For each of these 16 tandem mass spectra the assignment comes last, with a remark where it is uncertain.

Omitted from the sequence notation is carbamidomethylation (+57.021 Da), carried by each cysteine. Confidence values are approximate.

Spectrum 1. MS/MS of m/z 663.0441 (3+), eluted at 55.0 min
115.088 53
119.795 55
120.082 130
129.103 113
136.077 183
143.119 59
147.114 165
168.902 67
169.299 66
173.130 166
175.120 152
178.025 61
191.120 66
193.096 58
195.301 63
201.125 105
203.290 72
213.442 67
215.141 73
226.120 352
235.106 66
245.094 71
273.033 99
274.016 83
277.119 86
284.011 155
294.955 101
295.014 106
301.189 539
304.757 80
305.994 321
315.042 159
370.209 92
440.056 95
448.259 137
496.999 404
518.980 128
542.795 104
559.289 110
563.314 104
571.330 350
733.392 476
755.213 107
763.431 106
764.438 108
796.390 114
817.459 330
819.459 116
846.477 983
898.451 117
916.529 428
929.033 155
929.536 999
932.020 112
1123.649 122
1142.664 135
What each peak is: 147.114 (y1 +K) | 301.189 (y3 +PG) | 448.259 (y4 +F) | 817.459 (y7 +IQQ) | 916.529 (y8 +V) | 571.330 (y10^2 +PQ) | 370.209 (b4) | 733.392 (b7 +ISY) | 846.477 (b8 +I) | 129.103 (y1-H2O) | 559.289 (y5-NH3) | 120.082 (F immonium) | 136.077 (Y immonium)
Best match: KPSGISYIPQVIQQFPGK
Confidence: 90%
Formula: C93H147N23O25
Source protein: DENN domain-containing protein 2C (DENND2C, Q68D51)
Order not shown by the fragments: K1-G4, I5-Y7, P9-Q10, I12-Q14, P16-G17

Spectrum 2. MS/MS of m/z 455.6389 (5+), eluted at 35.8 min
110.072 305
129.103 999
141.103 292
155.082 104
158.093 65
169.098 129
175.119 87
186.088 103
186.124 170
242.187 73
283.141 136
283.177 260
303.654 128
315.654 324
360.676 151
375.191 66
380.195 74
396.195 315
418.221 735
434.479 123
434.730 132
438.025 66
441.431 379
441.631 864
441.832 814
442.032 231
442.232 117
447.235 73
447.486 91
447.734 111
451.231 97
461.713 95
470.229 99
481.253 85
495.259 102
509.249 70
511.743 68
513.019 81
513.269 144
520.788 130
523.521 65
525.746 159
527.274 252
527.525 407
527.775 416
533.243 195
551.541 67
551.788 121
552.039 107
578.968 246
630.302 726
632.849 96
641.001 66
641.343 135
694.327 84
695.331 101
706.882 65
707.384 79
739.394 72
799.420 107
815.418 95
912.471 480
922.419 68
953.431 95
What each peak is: 175.119 (y1 +R) | 418.221 (y3 +GW) | 533.243 (y4 +N(deam)) | 630.302 (y5 +P) | 315.654 (y5^2) | 815.418 (y7 +GK) | 912.471 (y8 +P) | 520.788 (y9^2 +K) | 706.882 (y12^2 +MQL) | 799.420 (y14^2 +NA) | 578.968 (y15^3 +H) | 641.001 (y17^3 +SV) | 441.431 (y21^5) | 169.098 (b2 +AP) | 283.141 (b4 +GG) | 396.195 (b9^2) | 158.093 (y1-NH3) | 632.849 (y11-NH3^2) | 141.103 (a2) | 186.088 (internal-GGA) | 283.177 (internal-KPG) | 495.259 (internal-PGKPN(deam)) | 110.072 (H immonium) | 441.631 (y21^5 isotope) | 441.832 (y21^5 2nd isotope) | 442.032 (y21^5 3rd isotope) | 707.384 (y12^2 isotope)
Best match: APGGASVHNAMQLKPGKPN(deam)GWR
Confidence: 99%
Formula: C99H156N32O28S
Source protein: ADP-ribosylhydrolase ARH1 (ADPRH, P54922)
Order not shown by the fragments: S6-V7, M11-L13, G16-K17, G20-W21

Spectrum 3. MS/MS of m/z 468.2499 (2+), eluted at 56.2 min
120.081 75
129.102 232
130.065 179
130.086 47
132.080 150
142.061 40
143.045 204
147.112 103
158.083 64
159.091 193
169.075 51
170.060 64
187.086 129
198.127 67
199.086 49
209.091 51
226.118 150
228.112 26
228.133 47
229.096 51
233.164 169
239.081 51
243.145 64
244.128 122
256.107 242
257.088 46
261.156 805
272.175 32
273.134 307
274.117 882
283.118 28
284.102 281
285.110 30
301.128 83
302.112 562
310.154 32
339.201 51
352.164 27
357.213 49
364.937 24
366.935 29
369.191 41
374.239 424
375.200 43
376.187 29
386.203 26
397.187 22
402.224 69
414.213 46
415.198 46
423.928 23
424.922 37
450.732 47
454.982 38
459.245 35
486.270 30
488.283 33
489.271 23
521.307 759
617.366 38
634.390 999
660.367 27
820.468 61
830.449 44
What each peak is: 147.112 (y1 +K) | 261.156 (y2 +N) | 374.239 (y3 +L) | 521.307 (y4 +F) | 634.390 (y5 +L) | 820.468 (y6 +W) | 302.112 (b2 +N(deam)W) | 415.198 (b3 +L) | 129.102 (y1-H2O) | 130.086 (y1-NH3) | 243.145 (y2-H2O) | 244.128 (y2-NH3) | 357.213 (y3-NH3) | 617.366 (y5-NH3) | 402.224 (y6-NH3^2) | 284.102 (b2-H2O) | 397.187 (b3-H2O) | 274.117 (a2) | 459.245 (precursor-H2O^2) | 228.133 (internal-LN) | 375.200 (internal-FLN) | 488.283 (internal-LFLN) | 120.081 (F immonium) | 159.091 (W immonium)
Best match: N(deam)WLFLNK
Confidence: 98%
Formula: C46H66N10O11
Source protein: Ubiquitin carboxyl-terminal hydrolase 32 (USP32, Q8NFA0)
Order not shown by the fragments: none

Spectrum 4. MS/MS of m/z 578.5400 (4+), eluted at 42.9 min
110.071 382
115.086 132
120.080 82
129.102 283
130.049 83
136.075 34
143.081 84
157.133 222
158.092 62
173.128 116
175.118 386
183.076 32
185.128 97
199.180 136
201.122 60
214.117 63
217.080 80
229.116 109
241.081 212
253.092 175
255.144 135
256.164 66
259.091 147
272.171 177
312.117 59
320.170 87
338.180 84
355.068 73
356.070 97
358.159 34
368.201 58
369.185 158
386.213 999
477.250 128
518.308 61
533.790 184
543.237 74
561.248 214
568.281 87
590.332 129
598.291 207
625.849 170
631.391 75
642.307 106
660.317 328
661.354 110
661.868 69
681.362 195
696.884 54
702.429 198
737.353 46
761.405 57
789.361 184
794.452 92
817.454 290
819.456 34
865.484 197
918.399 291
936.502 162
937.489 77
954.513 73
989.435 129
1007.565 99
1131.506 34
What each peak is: 175.118 (y1 +R) | 272.171 (y2 +P) | 386.213 (y3 +N) | 598.291 (y5 +PD) | 477.250 (y8^2 +AQR) | 533.790 (y9^2 +I) | 590.332 (y10^2 +I) | 625.849 (y11^2 +A) | 696.884 (y13^2 +AA) | 761.405 (y14^2 +E) | 561.248 (b5) | 660.317 (b6 +V) | 789.361 (b7 +E) | 918.399 (b8 +E) | 989.435 (b9 +A) | 1131.506 (b11 +AA) | 158.092 (y1-NH3) | 255.144 (y2-NH3) | 368.201 (y3-H2O) | 369.185 (y3-NH3) | 543.237 (b5-H2O) | 642.307 (b6-H2O) | 115.086 (internal-AA-CO) | 143.081 (internal-AA) | 157.133 (internal-AI-CO) | 185.128 (internal-AI) | 201.122 (internal-EV-CO) | 214.117 (internal-AAA) | 217.080 (internal-SE) | 229.116 (internal-EV) | 241.081 (internal-EE-H2O) | 256.164 (internal-AAI) | 259.091 (internal-EE) | 358.159 (internal-EVE)
Best match: KSESEVEEAAAIIAQRPDNPR picked at isotope +1
Confidence: 90%
Formula: C96H160N30O36
Source protein: Drebrin (DBN1, Q16643)
Order not shown by the fragments: K1-E5, A14-R16, P17-D18

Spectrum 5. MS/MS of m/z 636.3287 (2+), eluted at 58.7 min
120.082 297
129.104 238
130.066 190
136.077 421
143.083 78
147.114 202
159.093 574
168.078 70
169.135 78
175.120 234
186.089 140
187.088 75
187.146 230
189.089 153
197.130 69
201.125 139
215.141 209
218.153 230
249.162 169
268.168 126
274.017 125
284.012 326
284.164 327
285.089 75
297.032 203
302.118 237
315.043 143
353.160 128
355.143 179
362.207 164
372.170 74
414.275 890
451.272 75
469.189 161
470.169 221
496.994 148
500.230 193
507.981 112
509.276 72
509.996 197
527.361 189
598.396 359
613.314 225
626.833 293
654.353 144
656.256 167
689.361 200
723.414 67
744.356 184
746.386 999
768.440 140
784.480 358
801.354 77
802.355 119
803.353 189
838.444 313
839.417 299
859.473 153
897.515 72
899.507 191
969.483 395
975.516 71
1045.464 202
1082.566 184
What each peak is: 147.114 (y1 +K) | 218.153 (y2 +A) | 414.275 (y4 +PV) | 527.361 (y5 +L) | 598.396 (y6 +A) | 784.480 (y7 +W) | 899.507 (y8 +D) | 186.089 (b2 +QG) | 372.170 (b3 +W) | 129.104 (y1-H2O) | 201.125 (y2-NH3) | 168.078 (b2-H2O) | 355.143 (b3-NH3) | 469.189 (b4-H2O) | 470.169 (b4-NH3) | 656.256 (b5-NH3) | 626.833 (precursor-H2O^2) | 268.168 (internal-PVA) | 159.093 (W immonium)
Best match: QGWDWALPVAK picked at isotope +1
Confidence: 80%
Next best: Q(deam)GWDWALPVAK (5%)
Either deamidation, or the instrument picked a heavier isotope.
Source protein: Transmembrane protein 161A (TMEM161A, Q9NX61)

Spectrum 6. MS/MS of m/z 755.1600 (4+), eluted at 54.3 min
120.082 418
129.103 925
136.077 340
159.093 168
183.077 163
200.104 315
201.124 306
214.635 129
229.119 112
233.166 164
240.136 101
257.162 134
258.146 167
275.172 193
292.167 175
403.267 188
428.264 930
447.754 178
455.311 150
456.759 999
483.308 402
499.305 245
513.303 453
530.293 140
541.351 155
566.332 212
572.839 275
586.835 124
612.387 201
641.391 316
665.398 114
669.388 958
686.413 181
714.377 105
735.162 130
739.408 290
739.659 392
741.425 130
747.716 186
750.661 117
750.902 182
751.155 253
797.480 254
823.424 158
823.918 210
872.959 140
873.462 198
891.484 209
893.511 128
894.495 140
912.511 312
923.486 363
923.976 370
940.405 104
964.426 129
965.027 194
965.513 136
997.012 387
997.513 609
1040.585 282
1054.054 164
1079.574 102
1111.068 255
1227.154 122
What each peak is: 275.172 (y2 +QK) | 403.267 (y3 +K) | 566.332 (y4 +Y) | 665.398 (y5 +V) | 893.511 (y7 +DL) | 1040.585 (y8 +F) | 823.424 (y13^2) | 872.959 (y14^2 +V) | 923.486 (y15^2 +T) | 997.012 (y16^2 +F) | 1111.068 (y18^2 +DI) | 483.308 (b5) | 669.388 (b6 +W) | 797.480 (b7 +K) | 912.511 (b8 +D) | 456.759 (b8^2) | 513.303 (b9^2 +I) | 586.835 (b10^2 +F) | 129.103 (y1-H2O) | 257.162 (y2-H2O) | 258.146 (y2-NH3) | 891.484 (y15-CH4SO^2) | 894.495 (b8-H2O) | 447.754 (b8-H2O^2) | 1054.054 (b18-H2O^2) | 455.311 (a5) | 641.391 (a6) | 750.661 (precursor-H2O^4) | 750.902 (precursor-NH3^4) | 201.124 (internal-TV) | 229.119 (internal-DI) | 292.167 (internal-YK) | 428.264 (internal-LWK) | 120.082 (F immonium) | 136.077 (Y immonium) | 159.093 (W immonium) | 751.155 (precursor-NH3^4 isotope) | 823.918 (y13^2 isotope) | 873.462 (y14^2 isotope) | 997.513 (y16^2 isotope)
Best match: GRVGLWKDIFTVSM(ox)NEKFDLVYKQK
Confidence: 99%
Formula: C139H217N35O38S
Source protein: Sulfotransferase 4A1 (SULT4A1, Q9BR01)
Order not shown by the fragments: G1-L5, S13-K17, D19-L20, Q24-K25

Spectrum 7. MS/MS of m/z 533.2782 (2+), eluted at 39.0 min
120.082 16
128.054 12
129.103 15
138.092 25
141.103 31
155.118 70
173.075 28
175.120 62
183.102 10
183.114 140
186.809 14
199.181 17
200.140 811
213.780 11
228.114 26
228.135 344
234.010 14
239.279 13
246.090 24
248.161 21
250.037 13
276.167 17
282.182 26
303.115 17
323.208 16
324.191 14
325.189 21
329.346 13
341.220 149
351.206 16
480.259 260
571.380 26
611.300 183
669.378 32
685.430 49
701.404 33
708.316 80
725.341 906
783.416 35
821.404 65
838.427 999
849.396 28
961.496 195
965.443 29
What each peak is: 175.120 (y1 +R) | 276.167 (y2 +T) | 480.259 (y4 +GF) | 611.300 (y5 +M) | 725.341 (y6 +N) | 838.427 (y7 +I) | 228.135 (b2 +NL) | 341.220 (b3 +I) | 708.316 (y6-NH3) | 821.404 (y7-NH3) | 323.208 (b3-H2O) | 324.191 (b3-NH3) | 200.140 (a2) | 246.090 (internal-NM) | 303.115 (internal-NMG) | 120.082 (F immonium)
Best match: NLINMGFTR
Confidence: 99%
Formula: C46H76N14O13S
Source protein: Uncharacterized protein FAM241A (FAM241A, Q8N8J7)
Order not shown by the fragments: N1-L2, G6-F7

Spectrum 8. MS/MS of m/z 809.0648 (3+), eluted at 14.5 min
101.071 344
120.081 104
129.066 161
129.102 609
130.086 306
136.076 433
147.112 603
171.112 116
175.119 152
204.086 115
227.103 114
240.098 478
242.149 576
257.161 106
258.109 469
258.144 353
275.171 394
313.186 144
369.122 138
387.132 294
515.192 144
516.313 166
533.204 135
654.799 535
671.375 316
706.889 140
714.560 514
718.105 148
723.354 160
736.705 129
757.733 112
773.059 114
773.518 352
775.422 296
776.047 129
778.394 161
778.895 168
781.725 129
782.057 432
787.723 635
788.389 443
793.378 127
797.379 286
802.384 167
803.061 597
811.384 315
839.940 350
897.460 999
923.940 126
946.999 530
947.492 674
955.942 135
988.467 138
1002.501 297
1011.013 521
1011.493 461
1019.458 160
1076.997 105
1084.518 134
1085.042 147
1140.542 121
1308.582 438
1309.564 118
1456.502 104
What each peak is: 147.112 (y1 +K) | 275.171 (y2 +Q) | 516.313 (y4 +QL) | 671.375 (y11^2) | 706.889 (y12^2 +A) | 775.422 (y13^2 +H) | 839.940 (y14^2 +E) | 897.460 (y15^2 +D) | 946.999 (y16^2 +V) | 1011.013 (y17^2 +Q) | 533.204 (b4) | 1019.458 (b17^2) | 129.102 (y1-H2O) | 130.086 (y1-NH3) | 257.161 (y2-H2O) | 258.144 (y2-NH3) | 1002.501 (y17-NH3^2) | 387.132 (b3-H2O) | 515.192 (b4-H2O) | 803.061 (precursor-H2O^3) | 101.071 (Q immonium) | 947.492 (y16^2 isotope)
Best match: (carb)-Q(deam)TMQVDEHARPQTTLEQLQK
Confidence: 98%
Formula: C100H165N31O37S
Source protein: 3-ketoacyl-CoA thiolase, mitochondrial (ACAA2, P42765)
Order not shown by the fragments: Q1-M3, R10-E16

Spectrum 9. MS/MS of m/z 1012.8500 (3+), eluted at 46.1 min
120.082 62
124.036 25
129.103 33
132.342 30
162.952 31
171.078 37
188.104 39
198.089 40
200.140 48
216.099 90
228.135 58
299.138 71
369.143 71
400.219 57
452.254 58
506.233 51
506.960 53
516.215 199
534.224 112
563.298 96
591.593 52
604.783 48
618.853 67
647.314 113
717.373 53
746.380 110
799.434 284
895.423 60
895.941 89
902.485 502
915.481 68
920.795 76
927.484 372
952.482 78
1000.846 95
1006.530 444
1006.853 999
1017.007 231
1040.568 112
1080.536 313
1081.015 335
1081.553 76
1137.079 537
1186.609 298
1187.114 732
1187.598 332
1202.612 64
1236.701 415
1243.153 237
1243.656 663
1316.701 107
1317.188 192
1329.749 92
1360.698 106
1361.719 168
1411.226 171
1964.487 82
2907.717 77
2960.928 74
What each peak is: 563.298 (y5) | 895.941 (y16^2) | 952.482 (y17^2 +I) | 1017.007 (y18^2 +E) | 1187.114 (y21^2 +VLQ) | 1243.656 (y22^2 +L) | 1317.188 (y23^2 +F) | 1360.698 (y24^2 +S) | 1411.226 (y25^2 +T) | 216.099 (b2 +QS) | 1186.609 (y11-NH3) | 198.089 (b2-H2O) | 299.138 (b3-H2O) | 534.224 (b5-NH3) | 647.314 (b6-NH3) | 746.380 (b7-NH3) | 188.104 (a2) | 1006.853 (precursor-H2O^3) | 120.082 (F immonium)
Best match: QSTSFLVLQEILESEEKGDPN(deam)KPSGFR
Confidence: 60%
Next best: QSTSFLVLQEILESEEKGDPNKPSGFR picked at isotope +1 (20%); QSTSFLVLQ(deam)EILESEEKGDPNKPSGFR (5%)
Source protein: PDZ and LIM domain protein 1 (PDLIM1, O00151)

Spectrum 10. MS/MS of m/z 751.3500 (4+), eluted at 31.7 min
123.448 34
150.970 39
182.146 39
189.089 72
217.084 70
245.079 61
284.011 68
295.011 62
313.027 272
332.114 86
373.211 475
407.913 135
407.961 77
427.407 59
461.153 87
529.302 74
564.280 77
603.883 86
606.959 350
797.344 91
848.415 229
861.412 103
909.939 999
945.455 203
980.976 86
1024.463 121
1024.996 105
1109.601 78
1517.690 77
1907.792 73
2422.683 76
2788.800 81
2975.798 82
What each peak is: 373.211 (y3 +PEK) | 529.302 (y5 +GV) | 861.412 (y15^2) | 909.939 (y16^2 +P) | 606.959 (y16^3) | 945.455 (y17^2 +A) | 980.976 (y18^2 +A) | 217.084 (b2 +SE) | 332.114 (b3 +D) | 461.153 (b4 +E) | 797.344 (b8) | 189.089 (a2) | 245.079 (internal-ED)
Best match: SEDEPPAASASAAPPPQRDEEEPDGVPEK
Confidence: 90%
Formula: C125H192N34O52
Source protein: PRKC apoptosis WT1 regulator protein (PAWR, Q96IZ0)
Order not shown by the fragments: S1-E2, P5-A8, S9-S11, P15-D24, G25-V26, P27-K29

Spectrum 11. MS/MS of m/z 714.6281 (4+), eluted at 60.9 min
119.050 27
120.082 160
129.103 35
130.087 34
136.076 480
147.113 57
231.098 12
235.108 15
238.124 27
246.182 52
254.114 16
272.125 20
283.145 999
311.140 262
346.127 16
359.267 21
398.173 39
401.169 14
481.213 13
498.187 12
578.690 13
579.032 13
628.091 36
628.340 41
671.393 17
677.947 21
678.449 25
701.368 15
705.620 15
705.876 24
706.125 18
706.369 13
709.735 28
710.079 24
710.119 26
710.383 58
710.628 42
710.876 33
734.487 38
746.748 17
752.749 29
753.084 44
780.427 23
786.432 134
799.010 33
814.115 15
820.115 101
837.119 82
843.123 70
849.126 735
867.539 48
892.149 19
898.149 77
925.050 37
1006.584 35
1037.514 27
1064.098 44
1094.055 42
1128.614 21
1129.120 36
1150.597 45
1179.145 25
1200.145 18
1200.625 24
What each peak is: 147.113 (y1 +K) | 246.182 (y2 +V) | 359.267 (y3 +L) | 677.947 (y13^2) | 734.487 (y14^2 +I) | 799.010 (y15^2 +E) | 867.539 (y16^2 +H) | 578.690 (y16^3) | 925.050 (y17^2 +D) | 1006.584 (y18^2 +Y) | 671.393 (y18^3) | 1064.098 (y19^2 +D) | 709.735 (y19^3) | 1128.614 (y20^2 +E) | 752.749 (y20^3) | 1179.145 (y21^2 +T) | 786.432 (y21^3) | 820.115 (y22^3 +T) | 849.126 (y23^3 +S) | 898.149 (y24^3 +F) | 311.140 (b2 +YF) | 398.173 (b3 +S) | 129.103 (y1-H2O) | 130.087 (y1-NH3) | 481.213 (b4-H2O) | 283.145 (a2) | 710.119 (precursor-H2O^4) | 231.098 (internal-TE) | 235.108 (internal-FS) | 346.127 (internal-TED) | 120.082 (F immonium) | 136.076 (Y immonium) | 678.449 (y13^2 isotope) | 753.084 (y20^3 isotope) | 1129.120 (y20^2 isotope)
Best match: YFSTTEDYDHEITGLRVSVGLLLVK
Confidence: 99%
Formula: C130H203N31O41
Source protein: Pancreatic adenocarcinoma up-regulated factor (ZG16B, Q96DA0)
Order not shown by the fragments: T13-L22

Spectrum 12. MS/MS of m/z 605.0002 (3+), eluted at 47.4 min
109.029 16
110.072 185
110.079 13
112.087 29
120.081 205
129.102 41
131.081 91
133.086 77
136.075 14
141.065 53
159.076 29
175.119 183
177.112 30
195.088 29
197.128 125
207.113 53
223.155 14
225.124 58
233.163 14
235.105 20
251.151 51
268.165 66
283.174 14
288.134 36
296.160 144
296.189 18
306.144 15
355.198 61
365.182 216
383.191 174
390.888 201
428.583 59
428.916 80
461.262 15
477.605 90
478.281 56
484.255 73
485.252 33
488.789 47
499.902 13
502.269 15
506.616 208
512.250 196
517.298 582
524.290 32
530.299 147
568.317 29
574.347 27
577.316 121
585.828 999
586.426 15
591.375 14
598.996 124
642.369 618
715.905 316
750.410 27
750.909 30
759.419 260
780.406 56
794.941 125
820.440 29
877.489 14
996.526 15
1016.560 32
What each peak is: 175.119 (y1 +R) | 591.375 (y4 +LFR) | 296.189 (y4^2) | 488.789 (y8^2) | 517.298 (y9^2 +G) | 585.828 (y10^2 +H) | 642.369 (y11^2 +L) | 715.905 (y12^2 +F) | 759.419 (y13^2 +S) | 506.616 (y13^3) | 794.941 (y14^2 +A) | 225.124 (b2 +(pyro)-QL) | 296.160 (b3 +A) | 383.191 (b4 +S) | 780.406 (b7 +FLH) | 461.262 (y3-NH3) | 574.347 (y4-NH3) | 1016.560 (y9-NH3) | 577.316 (y10-NH3^2) | 750.410 (y13-H2O^2) | 750.909 (y13-NH3^2) | 207.113 (b2-H2O) | 365.182 (b4-H2O) | 512.250 (b5-H2O) | 197.128 (a2) | 268.165 (a3) | 355.198 (a4) | 598.996 (precursor-H2O^3) | 131.081 (internal-AS-CO) | 141.065 (internal-AS-H2O) | 159.076 (internal-AS) | 195.088 (internal-HG) | 223.155 (internal-LH-CO) | 235.105 (internal-SF) | 251.151 (internal-LH) | 288.134 (internal-ASF-H2O) | 306.144 (internal-ASF) | 485.252 (internal-SFLH) | 110.072 (H immonium) | 112.087 (R-NH3 immonium) | 120.081 (F immonium)
Best match: (pyro)-QLASFLHGNASLLFRR
Confidence: 99%
Formula: C83H129N25O21
Source protein: Breast cancer anti-estrogen resistance protein 1 (BCAR1, P56945)
Order not shown by the fragments: Q1-L2, N9-L12, L13-R15

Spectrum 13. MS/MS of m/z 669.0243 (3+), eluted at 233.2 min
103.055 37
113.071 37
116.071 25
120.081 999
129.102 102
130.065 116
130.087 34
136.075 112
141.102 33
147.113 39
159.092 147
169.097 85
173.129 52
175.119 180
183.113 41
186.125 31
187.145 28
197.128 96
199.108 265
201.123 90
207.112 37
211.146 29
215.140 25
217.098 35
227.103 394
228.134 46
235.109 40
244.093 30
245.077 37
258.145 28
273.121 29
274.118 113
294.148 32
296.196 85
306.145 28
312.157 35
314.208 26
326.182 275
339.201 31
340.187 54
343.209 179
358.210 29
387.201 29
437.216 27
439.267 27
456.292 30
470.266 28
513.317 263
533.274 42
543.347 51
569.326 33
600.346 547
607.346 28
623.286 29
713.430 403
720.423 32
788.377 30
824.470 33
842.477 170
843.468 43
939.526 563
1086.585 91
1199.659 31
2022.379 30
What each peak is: 175.119 (y1 +R) | 343.209 (y3 +PA) | 456.292 (y4 +L) | 513.317 (y5 +G) | 600.346 (y6 +S) | 713.430 (y7 +L) | 842.477 (y8 +E) | 939.526 (y9 +P) | 470.266 (y9^2) | 1086.585 (y10 +F) | 235.109 (b2 +FS) | 306.145 (b3 +A) | 533.274 (b5 +NL) | 326.182 (y3-NH3) | 439.267 (y4-NH3) | 824.470 (y8-H2O) | 217.098 (b2-H2O) | 788.377 (b7-H2O) | 207.112 (a2) | 141.102 (internal-PA-CO) | 169.097 (internal-PA) | 173.129 (internal-LS-CO) | 183.113 (internal-LS-H2O) | 199.108 (internal-PE-CO) | 201.123 (internal-LS) | 211.146 (internal-LP) | 227.103 (internal-PE) | 228.134 (internal-NL) | 258.145 (internal-LSG) | 273.121 (internal-SAN) | 274.118 (internal-SW) | 339.201 (internal-GLPA) | 340.187 (internal-PEL) | 358.210 (internal-LFP) | 387.201 (internal-LSW) | 120.081 (F immonium) | 159.092 (W immonium)
Best match: FSANLSWLFPELSGLPAR
Confidence: 99%
Formula: C95H141N23O25
Source protein: Putative hydroxypyruvate isomerase (HYI, Q5T013)
Order not shown by the fragments: F1-S2, N4-L5, S6-L8, P16-A17

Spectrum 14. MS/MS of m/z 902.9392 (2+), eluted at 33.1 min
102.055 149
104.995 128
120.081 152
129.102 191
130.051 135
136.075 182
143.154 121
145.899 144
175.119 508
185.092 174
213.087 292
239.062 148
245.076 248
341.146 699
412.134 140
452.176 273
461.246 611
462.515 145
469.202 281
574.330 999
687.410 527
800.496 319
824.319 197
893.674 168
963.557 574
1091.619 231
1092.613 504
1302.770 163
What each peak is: 175.119 (y1 +R) | 461.246 (y4 +NTA) | 574.330 (y5 +L) | 687.410 (y6 +I) | 800.496 (y7 +L) | 963.557 (y8 +Y) | 1091.619 (y9 +Q) | 130.051 (b1 +(ac)-S) | 102.055 (a1) | 185.092 (internal-DP-CO) | 213.087 (internal-DP) | 245.076 (internal-ED) | 341.146 (internal-PDQ) | 469.202 (internal-PDQQ) | 136.075 (Y immonium)
Best match: (ac)-SEDPDQQYLILNTAR
Confidence: 99%
Formula: C77H121N21O29
Source protein: Vacuolar protein sorting-associated protein 35 (VPS35, Q96QK1)
Order not shown by the fragments: E2-Q6, N12-A14

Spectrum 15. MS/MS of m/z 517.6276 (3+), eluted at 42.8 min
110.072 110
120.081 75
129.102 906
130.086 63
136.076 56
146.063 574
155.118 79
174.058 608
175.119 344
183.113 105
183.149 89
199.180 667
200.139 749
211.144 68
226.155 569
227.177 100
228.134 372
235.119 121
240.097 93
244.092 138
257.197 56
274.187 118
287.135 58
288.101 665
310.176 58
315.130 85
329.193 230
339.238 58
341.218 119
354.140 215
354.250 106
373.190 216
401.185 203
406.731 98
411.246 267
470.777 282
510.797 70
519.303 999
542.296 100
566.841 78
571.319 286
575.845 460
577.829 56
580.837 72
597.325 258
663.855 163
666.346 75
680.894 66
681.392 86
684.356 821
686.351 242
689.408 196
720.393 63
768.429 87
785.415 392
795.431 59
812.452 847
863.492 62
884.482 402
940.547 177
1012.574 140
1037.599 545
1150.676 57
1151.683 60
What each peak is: 175.119 (y1 +R) | 274.187 (y2 +V) | 411.246 (y3 +H) | 597.325 (y4 +W) | 684.356 (y5 +S) | 812.452 (y6 +K) | 406.731 (y6^2) | 940.547 (y7 +K) | 470.777 (y7^2) | 1037.599 (y8 +P) | 519.303 (y8^2) | 1150.676 (y9 +L) | 575.845 (y9^2) | 689.408 (y11^2 +NI) | 174.058 (b1 +(ac)-M) | 288.101 (b2 +N) | 401.185 (b3 +I) | 666.346 (y5-H2O) | 795.431 (y6-NH3) | 566.841 (y9-H2O^2) | 680.894 (y11-NH3^2) | 146.063 (a1) | 373.190 (a3) | 183.149 (internal-LP-CO) | 199.180 (internal-IL-CO) | 200.139 (internal-NI-CO) | 211.144 (internal-LP) | 226.155 (internal-PK) | 227.177 (internal-IL) | 228.134 (internal-NI) | 257.197 (internal-KK) | 339.238 (internal-LPK) | 341.218 (internal-NIL) | 354.250 (internal-PKK) | 110.072 (H immonium) | 681.392 (y11-NH3^2 isotope) | 1151.683 (y9 isotope)
Best match: (ac)-MNILPKKSWHVR
Confidence: 99%
Formula: C71H115N21O16S
Source protein: Leukocyte receptor cluster member 1 (LENG1, Q96BZ8)
Order not shown by the fragments: none

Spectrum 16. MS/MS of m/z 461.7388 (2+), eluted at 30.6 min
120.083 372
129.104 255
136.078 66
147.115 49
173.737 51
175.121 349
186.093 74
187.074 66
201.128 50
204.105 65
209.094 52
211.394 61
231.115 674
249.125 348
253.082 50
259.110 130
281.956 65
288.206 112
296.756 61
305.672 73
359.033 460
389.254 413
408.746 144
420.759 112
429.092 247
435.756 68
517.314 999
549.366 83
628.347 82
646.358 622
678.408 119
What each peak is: 175.121 (y1 +R) | 288.206 (y2 +L) | 389.254 (y3 +T) | 517.314 (y5 +GA) | 646.358 (y6 +E) | 628.347 (y6-H2O) | 259.110 (b2-H2O) | 249.125 (a2) | 187.074 (internal-EG) | 120.083 (F immonium)
Best match: EFEGATLR
Confidence: 99%
Formula: C40H63N11O14
Source protein: Amyloid beta precursor protein binding family B member 2 (APBB2, Q92870)
Order not shown by the fragments: E1-F2, G4-A5

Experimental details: Source organism: Homo sapiens. Enzyme: trypsin. Fragment ions were generated by HCD.